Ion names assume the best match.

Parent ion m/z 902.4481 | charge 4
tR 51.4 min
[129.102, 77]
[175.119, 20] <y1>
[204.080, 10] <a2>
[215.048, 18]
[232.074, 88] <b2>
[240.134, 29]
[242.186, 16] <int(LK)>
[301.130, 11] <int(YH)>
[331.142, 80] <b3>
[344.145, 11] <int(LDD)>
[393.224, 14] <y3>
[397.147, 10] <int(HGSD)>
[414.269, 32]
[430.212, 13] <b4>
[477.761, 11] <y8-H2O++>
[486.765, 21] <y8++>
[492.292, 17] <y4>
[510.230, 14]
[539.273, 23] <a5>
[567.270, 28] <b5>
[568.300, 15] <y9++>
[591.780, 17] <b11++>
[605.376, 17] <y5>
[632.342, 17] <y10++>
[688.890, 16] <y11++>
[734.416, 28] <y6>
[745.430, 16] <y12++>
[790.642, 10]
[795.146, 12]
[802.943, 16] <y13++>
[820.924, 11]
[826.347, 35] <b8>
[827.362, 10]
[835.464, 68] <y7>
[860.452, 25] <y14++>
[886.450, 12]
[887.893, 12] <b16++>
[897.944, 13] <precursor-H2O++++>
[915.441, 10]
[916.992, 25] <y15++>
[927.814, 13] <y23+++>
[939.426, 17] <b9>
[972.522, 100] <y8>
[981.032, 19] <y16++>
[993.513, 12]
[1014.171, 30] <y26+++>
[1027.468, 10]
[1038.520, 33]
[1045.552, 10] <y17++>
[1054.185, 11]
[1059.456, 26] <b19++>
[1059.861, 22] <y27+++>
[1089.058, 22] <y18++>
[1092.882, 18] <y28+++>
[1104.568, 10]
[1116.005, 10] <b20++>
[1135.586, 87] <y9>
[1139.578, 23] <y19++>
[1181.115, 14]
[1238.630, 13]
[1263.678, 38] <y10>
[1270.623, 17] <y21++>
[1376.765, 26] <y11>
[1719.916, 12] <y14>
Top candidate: AC[Carbamidomethyl]VVHGSDLKDM[Oxidation]TSEQLDDILKYHTEIVFAR
Reliability: 99%
Modifications: carbamidomethylation on C2 and oxidation on M12
Precursor error: +3.8 ppm
Intensity explained: 78%
Protein match: Sodium/potassium-transporting ATPase subunit alpha-1 (ATP1A1, P05023)
Protein positions: 662-692
Protein's organism: Homo sapiens
Observed mass: 3605.763 Da

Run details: Organism of origin: Homo sapiens. The digesting enzyme was trypsin. Note that fragmentation was by HCD.